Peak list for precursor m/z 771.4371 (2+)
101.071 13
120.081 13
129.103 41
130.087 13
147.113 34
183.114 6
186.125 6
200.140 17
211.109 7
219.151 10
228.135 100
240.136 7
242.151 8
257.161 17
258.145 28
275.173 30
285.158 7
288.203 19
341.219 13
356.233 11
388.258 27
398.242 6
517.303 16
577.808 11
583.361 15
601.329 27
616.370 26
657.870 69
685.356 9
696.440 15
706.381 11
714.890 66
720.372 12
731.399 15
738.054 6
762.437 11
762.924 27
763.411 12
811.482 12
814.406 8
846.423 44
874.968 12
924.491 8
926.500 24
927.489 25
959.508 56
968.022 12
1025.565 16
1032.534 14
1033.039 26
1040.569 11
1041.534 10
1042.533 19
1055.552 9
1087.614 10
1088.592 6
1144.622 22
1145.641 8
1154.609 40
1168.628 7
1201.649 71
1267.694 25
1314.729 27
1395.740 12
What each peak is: 228.135 b2, 1201.649 y11, 657.870 y12²⁺, 714.890 y13²⁺, 959.508 y8, 846.423 y7, 129.103 y1-H2O, 1154.609 b11, 147.113 y1, 275.173 y2, 258.145 y2-NH3, 762.924 prec-NH3²⁺, 388.258 y3, 601.329 y11²⁺, 1314.729 y12, 616.370 y5, 1267.694 b12, 926.500 b9, 1144.622 y10, 200.140 a2, 257.161 y2-H2O, 1025.565 b10, 517.303 y4, 696.440 b7, 731.399 y6, 583.361 b6, 341.219 b3, 101.071 immonium Q, 130.087 y1-NH3, 762.437 prec-H2O²⁺, 706.381 y13-NH3²⁺, 577.808 b11²⁺, 356.233 internal-LGGK, 1087.614 y9, 242.151 internal-LQ, 211.109 b2-NH3, 285.158 internal-NLG, 186.125 internal-GK, 398.242 b4
Top hit: INLGGKIDDVELQK [0.99]
Error: +8.8 ppm
Share of listed intensity explained: 78%
Bond coverage: 13 of 13
Observed mass: 1540.860 Da
Stretches of unproven order: none

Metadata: Source species: Desulfofundulus sp. TPOSR. Experimental condition: strain: TPOSR (DSM 110707); genome: GCF_011393055.1; material: cells; treatment: lactate (20 mM) as electron donor; time: mid-exponential phase. Digestion was done with trypsin. Acquisition details: instrument Orbitrap Exploris 480, fragmentation HCD.